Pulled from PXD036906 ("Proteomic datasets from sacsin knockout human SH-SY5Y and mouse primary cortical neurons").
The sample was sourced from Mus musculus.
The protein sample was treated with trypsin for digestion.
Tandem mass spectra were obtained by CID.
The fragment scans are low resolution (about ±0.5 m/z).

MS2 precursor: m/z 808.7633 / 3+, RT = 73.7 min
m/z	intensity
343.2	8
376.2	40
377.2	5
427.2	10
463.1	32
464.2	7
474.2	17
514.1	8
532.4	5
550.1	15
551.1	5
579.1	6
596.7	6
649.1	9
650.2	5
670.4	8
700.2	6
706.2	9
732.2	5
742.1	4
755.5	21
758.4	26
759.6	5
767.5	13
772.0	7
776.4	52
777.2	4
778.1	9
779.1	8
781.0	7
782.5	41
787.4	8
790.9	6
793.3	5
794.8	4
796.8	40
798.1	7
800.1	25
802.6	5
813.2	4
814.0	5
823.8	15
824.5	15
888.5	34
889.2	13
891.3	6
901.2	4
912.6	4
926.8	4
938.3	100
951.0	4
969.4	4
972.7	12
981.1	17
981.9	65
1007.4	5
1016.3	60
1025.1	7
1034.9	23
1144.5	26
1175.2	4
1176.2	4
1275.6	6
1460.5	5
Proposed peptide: [TMT6plex]-LMPENPTYGETAIEVSSK[TMT6plex]
Reliability: 99%
PTMs: a TMT 6/10/11-plex tag on the N-terminus and a TMT 6/10/11-plex tag on K18
Molecular formula: C101[13C]8H176N22[15N]2O35S
Precursor mass error: +0.9 ppm
Matched intensity: 49%
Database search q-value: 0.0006
Taxon: Mus musculus
Neutral mass: 2423.268 Da
Ion assignments: 376.2 -> y1, 463.1 -> y2, 550.1 -> y3, 649.1 -> y4, 778.1 -> y5, 891.3 -> y6, 596.7 -> y9²⁺, 343.2 -> b1, 474.2 -> b2, 700.2 -> b4, 767.5 -> b12²⁺, 823.8 -> b13²⁺, 888.5 -> b14²⁺, 938.3 -> b15²⁺, 981.9 -> b16²⁺, 1025.1 -> b17²⁺, 796.8 -> y13-H2O²⁺, 758.4 -> b12-H2O²⁺, 377.2 -> y1 isotope, 464.2 -> y2 isotope, 551.1 -> y3 isotope